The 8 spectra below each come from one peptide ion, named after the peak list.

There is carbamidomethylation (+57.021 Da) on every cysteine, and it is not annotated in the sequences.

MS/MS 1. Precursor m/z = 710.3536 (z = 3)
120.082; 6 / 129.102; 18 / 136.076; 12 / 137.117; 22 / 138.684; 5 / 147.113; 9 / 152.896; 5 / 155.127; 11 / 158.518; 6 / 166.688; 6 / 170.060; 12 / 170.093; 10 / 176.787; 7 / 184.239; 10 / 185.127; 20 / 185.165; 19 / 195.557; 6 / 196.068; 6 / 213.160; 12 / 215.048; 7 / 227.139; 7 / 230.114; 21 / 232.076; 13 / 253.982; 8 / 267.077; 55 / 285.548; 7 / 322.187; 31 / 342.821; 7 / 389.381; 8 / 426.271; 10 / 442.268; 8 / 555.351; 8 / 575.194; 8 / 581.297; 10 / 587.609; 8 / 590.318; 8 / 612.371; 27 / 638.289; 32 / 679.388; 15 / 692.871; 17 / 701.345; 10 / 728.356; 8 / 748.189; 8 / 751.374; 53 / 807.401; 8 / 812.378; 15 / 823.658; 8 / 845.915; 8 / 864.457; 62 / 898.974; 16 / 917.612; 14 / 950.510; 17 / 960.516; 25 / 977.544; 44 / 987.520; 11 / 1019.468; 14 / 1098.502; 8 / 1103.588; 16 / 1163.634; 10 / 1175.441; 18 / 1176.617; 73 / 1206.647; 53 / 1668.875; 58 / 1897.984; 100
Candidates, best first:
- ACTQPR[Label:13C(6)15N(4)]PNYASNFSVIGAR[Label:13C(6)15N(4)] - very likely, 90%
Calculated mass: 2128.0387 Da; Backbone bonds with an ion: 8 of 18; Source protein: Cyclin-G-associated kinase (GAK, O14976); Position in protein: 1141-1159; Protein's organism: Homo sapiens; Residues whose order the peaks leave open: A1-C2, P5-Y9, S11-F13, S14-V15, I16-A18
Matched peaks:
120.082; 6 = Imm-F / 129.102; 18 = unknown / 136.076; 12 = Imm-Y / 137.117; 22 = unknown / 138.684; 5 = unknown / 147.113; 9 = unknown / 152.896; 5 = unknown / 155.127; 11 = unknown / 158.518; 6 = unknown / 166.688; 6 = unknown / 170.060; 12 = unknown / 170.093; 10 = unknown / 176.787; 7 = unknown / 184.239; 10 = unknown / 185.127; 20 = y(1) / 185.165; 19 = unknown / 195.557; 6 = unknown / 196.068; 6 = unknown / 213.160; 12 = unknown / 215.048; 7 = unknown / 227.139; 7 = unknown / 230.114; 21 = unknown / 232.076; 13 = b(2) / 253.982; 8 = unknown / 267.077; 55 = unknown / 285.548; 7 = unknown / 322.187; 31 = unknown / 342.821; 7 = unknown / 389.381; 8 = unknown / 426.271; 10 = y(4) / 442.268; 8 = unknown / 555.351; 8 = unknown / 575.194; 8 = unknown / 581.297; 10 = unknown / 587.609; 8 = unknown / 590.318; 8 = unknown / 612.371; 27 = y(6) / 638.289; 32 = unknown / 679.388; 15 = unknown / 692.871; 17 = unknown / 701.345; 10 = unknown / 728.356; 8 = unknown / 748.189; 8 = unknown / 751.374; 53 = unknown / 807.401; 8 = unknown / 812.378; 15 = unknown / 823.658; 8 = unknown / 845.915; 8 = unknown / 864.457; 62 = unknown / 898.974; 16 = y(16)^2 / 917.612; 14 = unknown / 950.510; 17 = unknown / 960.516; 25 = y(9) / 977.544; 44 = unknown / 987.520; 11 = unknown / 1019.468; 14 = unknown / 1098.502; 8 = b(9) / 1103.588; 16 = unknown / 1163.634; 10 = unknown / 1175.441; 18 = unknown / 1176.617; 73 = y(11)-18 / 1206.647; 53 = unknown / 1668.875; 58 = y(15) / 1897.984; 100 = y(17)

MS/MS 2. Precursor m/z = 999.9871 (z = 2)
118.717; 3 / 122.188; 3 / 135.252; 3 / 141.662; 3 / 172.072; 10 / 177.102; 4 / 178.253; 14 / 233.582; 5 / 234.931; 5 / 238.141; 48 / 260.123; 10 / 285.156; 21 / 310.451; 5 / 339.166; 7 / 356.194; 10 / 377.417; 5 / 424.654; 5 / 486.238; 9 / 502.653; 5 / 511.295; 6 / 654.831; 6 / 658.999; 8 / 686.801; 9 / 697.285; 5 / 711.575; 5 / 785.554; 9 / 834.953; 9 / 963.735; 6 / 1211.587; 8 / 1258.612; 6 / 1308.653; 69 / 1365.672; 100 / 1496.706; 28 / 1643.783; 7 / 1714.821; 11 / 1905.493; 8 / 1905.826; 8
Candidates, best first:
- NGIAFMGPPSQAMWALGDK[Label:13C(6)15N(2)] - very likely, 90%
Calculated mass: 1997.9583 Da; Backbone bonds with an ion: 7 of 18; Source protein: Acetyl-CoA carboxylase 1 (ACACA, Q13085); Position in protein: 225-243; Protein's organism: Homo sapiens; Residues whose order the peaks leave open: N1-G2, P8-W14, A15-K19
Matched peaks:
118.717; 3 = unknown / 122.188; 3 = unknown / 135.252; 3 = unknown / 141.662; 3 = unknown / 172.072; 10 = b(2) / 177.102; 4 = unknown / 178.253; 14 = unknown / 233.582; 5 = unknown / 234.931; 5 = unknown / 238.141; 48 = unknown / 260.123; 10 = unknown / 285.156; 21 = b(3) / 310.451; 5 = unknown / 339.166; 7 = b(4)-17 / 356.194; 10 = b(4) / 377.417; 5 = unknown / 424.654; 5 = unknown / 486.238; 9 = b(5)-17 / 502.653; 5 = unknown / 511.295; 6 = y(5) / 654.831; 6 = y(12)^2 / 658.999; 8 = unknown / 686.801; 9 = unknown / 697.285; 5 = unknown / 711.575; 5 = unknown / 785.554; 9 = unknown / 834.953; 9 = unknown / 963.735; 6 = unknown / 1211.587; 8 = unknown / 1258.612; 6 = unknown / 1308.653; 69 = y(12) / 1365.672; 100 = y(13) / 1496.706; 28 = y(14) / 1643.783; 7 = y(15) / 1714.821; 11 = y(16) / 1905.493; 8 = unknown / 1905.826; 8 = unknown

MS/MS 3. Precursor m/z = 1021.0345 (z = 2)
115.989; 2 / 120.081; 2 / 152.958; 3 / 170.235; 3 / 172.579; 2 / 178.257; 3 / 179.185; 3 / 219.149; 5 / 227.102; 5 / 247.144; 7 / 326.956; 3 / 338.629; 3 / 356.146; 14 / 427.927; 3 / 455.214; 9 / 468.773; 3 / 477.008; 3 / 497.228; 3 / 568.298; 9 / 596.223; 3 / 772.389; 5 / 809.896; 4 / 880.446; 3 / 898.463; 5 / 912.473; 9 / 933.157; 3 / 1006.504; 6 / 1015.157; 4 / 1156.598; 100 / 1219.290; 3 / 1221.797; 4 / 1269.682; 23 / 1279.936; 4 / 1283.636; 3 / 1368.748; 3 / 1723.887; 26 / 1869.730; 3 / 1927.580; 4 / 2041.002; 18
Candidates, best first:
- FVAPEEVLPFTEGDILEK[Label:13C(6)15N(2)] - very likely, 90%
Calculated mass: 2040.0547 Da; Backbone bonds with an ion: 6 of 17; Source protein: Translation initiation factor eIF2B subunit beta (EIF2B2, P49770); Position in protein: 288-305; Protein's organism: Homo sapiens; Residues whose order the peaks leave open: F1-V2, P4-E6, P9-F10, T11-K18
Matched peaks:
115.989; 2 = unknown / 120.081; 2 = Imm-F / 152.958; 3 = unknown / 170.235; 3 = unknown / 172.579; 2 = unknown / 178.257; 3 = unknown / 179.185; 3 = unknown / 219.149; 5 = a(2) / 227.102; 5 = internal-PE / 247.144; 7 = b(2) / 326.956; 3 = unknown / 338.629; 3 = unknown / 356.146; 14 = internal-PEE / 427.927; 3 = unknown / 455.214; 9 = internal-PEEV / 468.773; 3 = unknown / 477.008; 3 = unknown / 497.228; 3 = unknown / 568.298; 9 = internal-PEEVL / 596.223; 3 = unknown / 772.389; 5 = b(7) / 809.896; 4 = unknown / 880.446; 3 = unknown / 898.463; 5 = unknown / 912.473; 9 = y(8) / 933.157; 3 = unknown / 1006.504; 6 = unknown / 1015.157; 4 = unknown / 1156.598; 100 = y(10) / 1219.290; 3 = unknown / 1221.797; 4 = unknown / 1269.682; 23 = y(11) / 1279.936; 4 = unknown / 1283.636; 3 = unknown / 1368.748; 3 = y(12) / 1723.887; 26 = y(15) / 1869.730; 3 = unknown / 1927.580; 4 = unknown / 2041.002; 18 = unknown

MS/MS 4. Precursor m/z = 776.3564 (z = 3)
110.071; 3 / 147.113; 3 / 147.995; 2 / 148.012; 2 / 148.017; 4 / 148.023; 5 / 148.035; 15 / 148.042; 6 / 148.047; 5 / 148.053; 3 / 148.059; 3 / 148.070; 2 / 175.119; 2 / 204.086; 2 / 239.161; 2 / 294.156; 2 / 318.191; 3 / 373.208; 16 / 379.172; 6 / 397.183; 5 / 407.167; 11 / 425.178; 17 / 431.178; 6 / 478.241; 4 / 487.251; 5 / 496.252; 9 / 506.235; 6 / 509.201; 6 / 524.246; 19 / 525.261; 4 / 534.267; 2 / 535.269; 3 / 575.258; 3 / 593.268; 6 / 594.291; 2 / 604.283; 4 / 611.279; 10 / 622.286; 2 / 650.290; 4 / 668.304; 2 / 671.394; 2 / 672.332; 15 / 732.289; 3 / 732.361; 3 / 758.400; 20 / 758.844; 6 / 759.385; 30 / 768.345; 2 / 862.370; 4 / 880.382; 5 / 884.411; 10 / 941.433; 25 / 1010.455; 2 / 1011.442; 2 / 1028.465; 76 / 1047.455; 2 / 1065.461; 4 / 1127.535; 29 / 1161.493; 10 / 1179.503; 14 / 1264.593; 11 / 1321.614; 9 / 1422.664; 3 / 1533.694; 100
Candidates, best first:
- ETGHVSGPDGQNPEKIFQNLC - very likely, 90%
Calculated mass: 2326.0648 Da; Backbone bonds with an ion: 8 of 20; Source protein: Fanconi anemia group I protein (FANCI, Q9NVI1); Position in protein: 855-875; Protein's organism: Homo sapiens; Peptide ends: one end was not made by the enzyme; Residues whose order the peaks leave open: E1-H4, P8-D9, G10-Q11, P13-K15, I16-C21
Matched peaks:
110.071; 3 = Imm-H / 147.113; 3 = unknown / 147.995; 2 = unknown / 148.012; 2 = unknown / 148.017; 4 = unknown / 148.023; 5 = unknown / 148.035; 15 = unknown / 148.042; 6 = unknown / 148.047; 5 = unknown / 148.053; 3 = unknown / 148.059; 3 = unknown / 148.070; 2 = unknown / 175.119; 2 = unknown / 204.086; 2 = b(4)-18^2 / 239.161; 2 = unknown / 294.156; 2 = internal-GHV / 318.191; 3 = unknown / 373.208; 16 = unknown / 379.172; 6 = unknown / 397.183; 5 = a(4) / 407.167; 11 = b(4)-18 / 425.178; 17 = b(4) / 431.178; 6 = unknown / 478.241; 4 = unknown / 487.251; 5 = unknown / 496.252; 9 = a(5) / 506.235; 6 = b(5)-18 / 509.201; 6 = unknown / 524.246; 19 = b(5) / 525.261; 4 = unknown / 534.267; 2 = unknown / 535.269; 3 = unknown / 575.258; 3 = unknown / 593.268; 6 = b(6)-18 / 594.291; 2 = unknown / 604.283; 4 = unknown / 611.279; 10 = b(6) / 622.286; 2 = unknown / 650.290; 4 = b(7)-18 / 668.304; 2 = b(7) / 671.394; 2 = unknown / 672.332; 15 = unknown / 732.289; 3 = unknown / 732.361; 3 = unknown / 758.400; 20 = unknown / 758.844; 6 = b(15)-17^2 / 759.385; 30 = unknown / 768.345; 2 = unknown / 862.370; 4 = b(9)-18 / 880.382; 5 = b(9) / 884.411; 10 = unknown / 941.433; 25 = unknown / 1010.455; 2 = unknown / 1011.442; 2 = unknown / 1028.465; 76 = unknown / 1047.455; 2 = b(11)-18 / 1065.461; 4 = b(11) / 1127.535; 29 = unknown / 1161.493; 10 = b(12)-18 / 1179.503; 14 = b(12) / 1264.593; 11 = unknown / 1321.614; 9 = unknown / 1422.664; 3 = unknown / 1533.694; 100 = b(15)

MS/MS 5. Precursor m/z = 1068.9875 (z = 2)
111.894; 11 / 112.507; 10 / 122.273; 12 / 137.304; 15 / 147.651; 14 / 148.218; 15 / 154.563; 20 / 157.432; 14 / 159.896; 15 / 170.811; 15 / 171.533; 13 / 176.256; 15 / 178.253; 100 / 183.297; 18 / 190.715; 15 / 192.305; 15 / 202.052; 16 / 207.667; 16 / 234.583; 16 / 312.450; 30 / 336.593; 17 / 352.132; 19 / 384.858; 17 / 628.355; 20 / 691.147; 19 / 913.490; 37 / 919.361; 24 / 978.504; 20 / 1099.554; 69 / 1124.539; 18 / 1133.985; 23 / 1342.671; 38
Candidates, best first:
- MYGAQEDGSVGEGDLSCILK[Label:13C(6)15N(2)] - very likely, 90%
Calculated mass: 2135.9595 Da; Backbone bonds with an ion: 5 of 19; Source protein: Lysophosphatidylcholine acyltransferase 1 (LPCAT1, Q8NF37); Position in protein: 427-446; Protein's organism: Homo sapiens; Residues whose order the peaks leave open: M1-G3, A4-D7, G8-V10, G11-E12, G13-L15, S16-K20
Matched peaks:
111.894; 11 = unknown / 112.507; 10 = unknown / 122.273; 12 = unknown / 137.304; 15 = unknown / 147.651; 14 = unknown / 148.218; 15 = unknown / 154.563; 20 = unknown / 157.432; 14 = unknown / 159.896; 15 = unknown / 170.811; 15 = unknown / 171.533; 13 = unknown / 176.256; 15 = unknown / 178.253; 100 = unknown / 183.297; 18 = unknown / 190.715; 15 = unknown / 192.305; 15 = unknown / 202.052; 16 = unknown / 207.667; 16 = unknown / 234.583; 16 = unknown / 312.450; 30 = unknown / 336.593; 17 = unknown / 352.132; 19 = b(3) / 384.858; 17 = unknown / 628.355; 20 = y(5) / 691.147; 19 = unknown / 913.490; 37 = y(8) / 919.361; 24 = unknown / 978.504; 20 = unknown / 1099.554; 69 = y(10) / 1124.539; 18 = unknown / 1133.985; 23 = unknown / 1342.671; 38 = y(13)

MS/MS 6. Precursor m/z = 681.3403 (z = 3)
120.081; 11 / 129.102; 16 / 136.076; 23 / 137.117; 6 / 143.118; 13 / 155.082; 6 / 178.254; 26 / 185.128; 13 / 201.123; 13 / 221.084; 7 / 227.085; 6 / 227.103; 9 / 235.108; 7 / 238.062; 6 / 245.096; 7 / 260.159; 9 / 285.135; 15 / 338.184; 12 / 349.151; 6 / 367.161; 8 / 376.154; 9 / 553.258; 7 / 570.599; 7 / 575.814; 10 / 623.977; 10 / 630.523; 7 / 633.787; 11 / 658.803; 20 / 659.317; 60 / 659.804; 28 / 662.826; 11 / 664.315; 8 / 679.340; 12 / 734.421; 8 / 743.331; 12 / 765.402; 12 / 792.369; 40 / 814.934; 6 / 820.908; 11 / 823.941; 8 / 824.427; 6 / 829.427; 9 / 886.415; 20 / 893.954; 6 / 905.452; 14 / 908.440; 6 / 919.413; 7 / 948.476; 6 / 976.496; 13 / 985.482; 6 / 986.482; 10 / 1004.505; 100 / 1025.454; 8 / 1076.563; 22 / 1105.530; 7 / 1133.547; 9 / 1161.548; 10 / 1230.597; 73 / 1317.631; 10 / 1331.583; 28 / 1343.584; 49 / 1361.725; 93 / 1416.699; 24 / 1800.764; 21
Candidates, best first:
- GPTEQLVSPEPEVHDIER[Label:13C(6)15N(4)] - near certain, 99%
Calculated mass: 2040.9992 Da; Backbone bonds with an ion: 11 of 17; Source protein: Protein phosphatase 1A (PPM1A, P35813); Position in protein: 209-226; Protein's organism: Homo sapiens; Residues whose order the peaks leave open: G1-P2, P11-V13, H14-E17
Matched peaks:
120.081; 11 = unknown / 129.102; 16 = unknown / 136.076; 23 = unknown / 137.117; 6 = unknown / 143.118; 13 = unknown / 155.082; 6 = b(2) / 178.254; 26 = unknown / 185.128; 13 = y(1) / 201.123; 13 = unknown / 221.084; 7 = unknown / 227.085; 6 = unknown / 227.103; 9 = unknown / 235.108; 7 = unknown / 238.062; 6 = unknown / 245.096; 7 = unknown / 260.159; 9 = unknown / 285.135; 15 = unknown / 338.184; 12 = unknown / 349.151; 6 = unknown / 367.161; 8 = b(4)-18 / 376.154; 9 = unknown / 553.258; 7 = unknown / 570.599; 7 = unknown / 575.814; 10 = unknown / 623.977; 10 = unknown / 630.523; 7 = unknown / 633.787; 11 = unknown / 658.803; 20 = unknown / 659.317; 60 = y(11)^2 / 659.804; 28 = unknown / 662.826; 11 = unknown / 664.315; 8 = unknown / 679.340; 12 = y(5) / 734.421; 8 = unknown / 743.331; 12 = unknown / 765.402; 12 = y(13)^2 / 792.369; 40 = unknown / 814.934; 6 = unknown / 820.908; 11 = y(14)-17^2 / 823.941; 8 = unknown / 824.427; 6 = unknown / 829.427; 9 = y(14)^2 / 886.415; 20 = unknown / 893.954; 6 = y(15)^2 / 905.452; 14 = unknown / 908.440; 6 = unknown / 919.413; 7 = unknown / 948.476; 6 = unknown / 976.496; 13 = unknown / 985.482; 6 = unknown / 986.482; 10 = unknown / 1004.505; 100 = y(8) / 1025.454; 8 = unknown / 1076.563; 22 = unknown / 1105.530; 7 = unknown / 1133.547; 9 = y(9) / 1161.548; 10 = unknown / 1230.597; 73 = y(10) / 1317.631; 10 = y(11) / 1331.583; 28 = unknown / 1343.584; 49 = unknown / 1361.725; 93 = unknown / 1416.699; 24 = y(12) / 1800.764; 21 = unknown

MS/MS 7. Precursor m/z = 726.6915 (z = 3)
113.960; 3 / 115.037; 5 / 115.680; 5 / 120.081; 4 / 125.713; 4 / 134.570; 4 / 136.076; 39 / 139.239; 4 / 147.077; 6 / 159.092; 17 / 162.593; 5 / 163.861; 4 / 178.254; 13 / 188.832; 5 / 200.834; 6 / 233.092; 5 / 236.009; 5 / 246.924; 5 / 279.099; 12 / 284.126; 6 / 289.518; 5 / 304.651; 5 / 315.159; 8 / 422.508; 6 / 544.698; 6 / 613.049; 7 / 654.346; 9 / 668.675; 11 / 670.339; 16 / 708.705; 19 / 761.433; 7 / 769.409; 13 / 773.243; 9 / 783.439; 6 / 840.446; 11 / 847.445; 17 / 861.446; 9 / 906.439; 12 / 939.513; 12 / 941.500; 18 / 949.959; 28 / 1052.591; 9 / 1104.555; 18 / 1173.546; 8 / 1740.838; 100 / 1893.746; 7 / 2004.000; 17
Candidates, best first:
- SSGPEFLQEVYTAVTYHNK[Label:13C(6)15N(2)] - very likely, 90%
Calculated mass: 2177.0520 Da; Backbone bonds with an ion: 6 of 18; Source protein: Dedicator of cytokinesis protein 8 (DOCK8, Q8NF50); Position in protein: 605-623; Protein's organism: Homo sapiens; Residues whose order the peaks leave open: G3-V10, T15-K19
Matched peaks:
113.960; 3 = unknown / 115.037; 5 = unknown / 115.680; 5 = unknown / 120.081; 4 = Imm-F / 125.713; 4 = unknown / 134.570; 4 = unknown / 136.076; 39 = Imm-Y / 139.239; 4 = unknown / 147.077; 6 = a(2) / 159.092; 17 = unknown / 162.593; 5 = unknown / 163.861; 4 = unknown / 178.254; 13 = unknown / 188.832; 5 = unknown / 200.834; 6 = unknown / 233.092; 5 = unknown / 236.009; 5 = unknown / 246.924; 5 = unknown / 279.099; 12 = unknown / 284.126; 6 = internal-GPE / 289.518; 5 = unknown / 304.651; 5 = unknown / 315.159; 8 = unknown / 422.508; 6 = unknown / 544.698; 6 = unknown / 613.049; 7 = unknown / 654.346; 9 = unknown / 668.675; 11 = y(17)^3 / 670.339; 16 = y(5) / 708.705; 19 = unknown / 761.433; 7 = unknown / 769.409; 13 = y(6) / 773.243; 9 = unknown / 783.439; 6 = unknown / 840.446; 11 = y(7) / 847.445; 17 = unknown / 861.446; 9 = unknown / 906.439; 12 = unknown / 939.513; 12 = unknown / 941.500; 18 = y(8) / 949.959; 28 = unknown / 1052.591; 9 = unknown / 1104.555; 18 = y(9) / 1173.546; 8 = unknown / 1740.838; 100 = unknown / 1893.746; 7 = unknown / 2004.000; 17 = y(17)

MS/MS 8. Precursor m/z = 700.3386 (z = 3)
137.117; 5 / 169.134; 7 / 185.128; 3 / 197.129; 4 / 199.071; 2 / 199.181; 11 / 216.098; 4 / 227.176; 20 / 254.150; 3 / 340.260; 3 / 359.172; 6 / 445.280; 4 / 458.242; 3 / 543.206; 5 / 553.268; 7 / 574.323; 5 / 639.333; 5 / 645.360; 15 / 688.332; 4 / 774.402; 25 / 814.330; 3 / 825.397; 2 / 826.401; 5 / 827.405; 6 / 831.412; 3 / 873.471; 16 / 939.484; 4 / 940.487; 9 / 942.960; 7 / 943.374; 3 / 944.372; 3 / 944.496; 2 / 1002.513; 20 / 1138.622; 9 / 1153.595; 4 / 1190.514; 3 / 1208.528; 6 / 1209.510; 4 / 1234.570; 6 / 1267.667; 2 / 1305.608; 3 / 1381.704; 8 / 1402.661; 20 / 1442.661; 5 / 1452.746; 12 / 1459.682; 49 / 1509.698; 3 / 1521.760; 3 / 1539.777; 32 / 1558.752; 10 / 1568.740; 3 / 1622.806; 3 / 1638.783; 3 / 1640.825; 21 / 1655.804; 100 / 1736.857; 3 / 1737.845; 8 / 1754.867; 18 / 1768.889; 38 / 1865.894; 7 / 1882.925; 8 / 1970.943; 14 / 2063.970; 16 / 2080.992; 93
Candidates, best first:
- QSENTSANEK[Label:13C(6)15N(2)]EVEAEFLR[Label:13C(6)15N(4)] - near certain, 99%
Calculated mass: 2097.9934 Da; Backbone bonds with an ion: 16 of 17; Source protein: Inositol 1,4,5-triphosphate receptor associated 2 (IRAG2, Q12912); Position in protein: 199-216; Protein's organism: Homo sapiens; Residues whose order the peaks leave open: F16-L17
Matched peaks:
137.117; 5 = unknown / 169.134; 7 = unknown / 185.128; 3 = y(1) / 197.129; 4 = unknown / 199.071; 2 = b(2)-17 / 199.181; 11 = unknown / 216.098; 4 = b(2) / 227.176; 20 = unknown / 254.150; 3 = unknown / 340.260; 3 = unknown / 359.172; 6 = unknown / 445.280; 4 = y(3) / 458.242; 3 = unknown / 543.206; 5 = b(5)-17 / 553.268; 7 = unknown / 574.323; 5 = y(4) / 639.333; 5 = unknown / 645.360; 15 = y(5) / 688.332; 4 = unknown / 774.402; 25 = y(6) / 814.330; 3 = b(8)-18 / 825.397; 2 = unknown / 826.401; 5 = unknown / 827.405; 6 = unknown / 831.412; 3 = unknown / 873.471; 16 = y(7) / 939.484; 4 = unknown / 940.487; 9 = unknown / 942.960; 7 = unknown / 943.374; 3 = b(9)-18 / 944.372; 3 = b(9)-18 M+1 / 944.496; 2 = unknown / 1002.513; 20 = y(8) / 1138.622; 9 = y(9) / 1153.595; 4 = unknown / 1190.514; 3 = unknown / 1208.528; 6 = b(11)-18 / 1209.510; 4 = b(11)-17 / 1234.570; 6 = unknown / 1267.667; 2 = y(10) / 1305.608; 3 = unknown / 1381.704; 8 = y(11) / 1402.661; 20 = unknown / 1442.661; 5 = unknown / 1452.746; 12 = y(12) / 1459.682; 49 = unknown / 1509.698; 3 = unknown / 1521.760; 3 = y(13)-18 / 1539.777; 32 = y(13) / 1558.752; 10 = unknown / 1568.740; 3 = unknown / 1622.806; 3 = y(14)-18 / 1638.783; 3 = unknown / 1640.825; 21 = y(14) / 1655.804; 100 = unknown / 1736.857; 3 = y(15)-18 / 1737.845; 8 = y(15)-17 / 1754.867; 18 = y(15) / 1768.889; 38 = unknown / 1865.894; 7 = y(16)-18 / 1882.925; 8 = unknown / 1970.943; 14 = y(17) / 2063.970; 16 = unknown / 2080.992; 93 = unknown

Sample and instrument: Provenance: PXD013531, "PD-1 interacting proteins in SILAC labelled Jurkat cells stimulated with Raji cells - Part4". Species sampled: Homo sapiens. Cleaved with trypsin. Instrument for these spectra: Orbitrap Fusion Lumos. Charge deconvolution was applied to those fragments whose charge was readable.